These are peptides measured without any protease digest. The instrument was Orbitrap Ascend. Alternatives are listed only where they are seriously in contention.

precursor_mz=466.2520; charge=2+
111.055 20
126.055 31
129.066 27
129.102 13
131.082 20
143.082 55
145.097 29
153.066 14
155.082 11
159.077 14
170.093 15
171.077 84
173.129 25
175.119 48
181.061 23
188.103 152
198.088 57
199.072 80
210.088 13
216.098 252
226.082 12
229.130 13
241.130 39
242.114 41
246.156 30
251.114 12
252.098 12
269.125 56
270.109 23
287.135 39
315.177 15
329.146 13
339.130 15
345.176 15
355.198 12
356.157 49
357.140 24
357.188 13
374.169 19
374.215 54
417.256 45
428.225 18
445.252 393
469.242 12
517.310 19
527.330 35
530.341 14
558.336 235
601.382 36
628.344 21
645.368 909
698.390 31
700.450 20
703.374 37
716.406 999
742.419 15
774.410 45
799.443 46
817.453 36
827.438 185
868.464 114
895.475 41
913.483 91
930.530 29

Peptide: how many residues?
Residue count: 9.

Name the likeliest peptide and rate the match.
NTASIAQAR
Estimated probability: 99%
Alternatives: n/a

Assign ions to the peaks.
mz,ion
131.082,internal AS-CO
159.077,internal AS
175.119,y1
188.103,a2
198.088,b2-H2O
199.072,b2-NH3
216.098,b2
229.130,y2-NH3
246.156,y2
269.125,b3-H2O
270.109,b3-NH3
287.135,b3
356.157,b4-H2O
357.140,b4-NH3
357.188,y3-NH3
374.169,b4
374.215,y3
428.225,y4-NH3
445.252,y4
469.242,b5-H2O
558.336,y5
628.344,y6-NH3
645.368,y6
698.390,y7-H2O
716.406,y7
799.443,y8-H2O
817.453,y8
Likely interfering peptide: ETVAIGGKR, charge 2, m/z 465.77; its peaks: y4 417.256, y5 530.341, y6 601.382, y7 700.450